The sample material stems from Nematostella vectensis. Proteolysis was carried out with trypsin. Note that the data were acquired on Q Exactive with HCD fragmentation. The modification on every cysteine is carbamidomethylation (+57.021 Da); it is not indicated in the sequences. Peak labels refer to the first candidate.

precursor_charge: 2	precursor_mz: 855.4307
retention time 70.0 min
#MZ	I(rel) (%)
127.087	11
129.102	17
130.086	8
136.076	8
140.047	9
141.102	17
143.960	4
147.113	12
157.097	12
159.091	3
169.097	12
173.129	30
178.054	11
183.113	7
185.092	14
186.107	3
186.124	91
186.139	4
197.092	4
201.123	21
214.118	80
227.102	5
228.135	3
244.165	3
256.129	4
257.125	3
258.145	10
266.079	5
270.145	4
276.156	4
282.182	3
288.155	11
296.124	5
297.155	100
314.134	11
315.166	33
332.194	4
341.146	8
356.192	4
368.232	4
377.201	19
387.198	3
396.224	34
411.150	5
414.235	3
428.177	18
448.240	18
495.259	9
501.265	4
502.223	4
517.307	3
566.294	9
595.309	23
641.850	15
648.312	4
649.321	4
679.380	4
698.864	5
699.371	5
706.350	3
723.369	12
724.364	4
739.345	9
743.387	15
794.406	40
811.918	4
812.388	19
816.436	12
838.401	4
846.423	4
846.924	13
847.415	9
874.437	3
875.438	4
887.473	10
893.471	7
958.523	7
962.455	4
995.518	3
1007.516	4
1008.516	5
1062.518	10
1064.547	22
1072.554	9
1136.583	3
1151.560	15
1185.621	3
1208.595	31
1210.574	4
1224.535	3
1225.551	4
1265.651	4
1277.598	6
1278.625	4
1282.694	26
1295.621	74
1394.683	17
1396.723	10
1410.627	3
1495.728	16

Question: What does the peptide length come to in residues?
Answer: It contains 16 residues.

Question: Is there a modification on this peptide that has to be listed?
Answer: No reportable modification.

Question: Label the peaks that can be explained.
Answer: y1 (147.113); y3 (332.194); y4 (495.259); y5 (566.294); y6 (679.380); y7 (816.436); y8 (887.473); y9 (958.523); y10 (1072.554); y11 (1185.621); y12 (1282.694); y12^2 (641.850); y13 (1396.723); y13^2 (698.864); y15^2 (811.918); b2 (185.092); b3 (314.134); b4 (428.177); y1-18 (129.102); y1-17 (130.086); y2-17 (201.123); y3-17 (315.166); y12-17 (1265.651); b3-18 (296.124); b4-17 (411.150); a2 (157.097); precursor-18^2 (846.423); precursor-17^2 (846.924); internal NAA (257.125); internal PEN (341.146); internal PLNA (396.224); imm. Y (136.076); y13^2+i (699.371)

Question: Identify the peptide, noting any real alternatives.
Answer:
#1 SPENPLNAAHLAYNAK, firm
Probable second peptide in the scan: NVTVSGSGNVAQFATEK (2+), giving b2 (214.118); y2 (276.156); y3 (377.201); b4 (414.235); y4 (448.240); b5 (501.265); y5 (595.309); y6 (723.369); y7 (794.406); y8 (893.471); y9 (1007.516); y12 (1208.595); y13 (1295.621); y14 (1394.683); y15 (1495.728)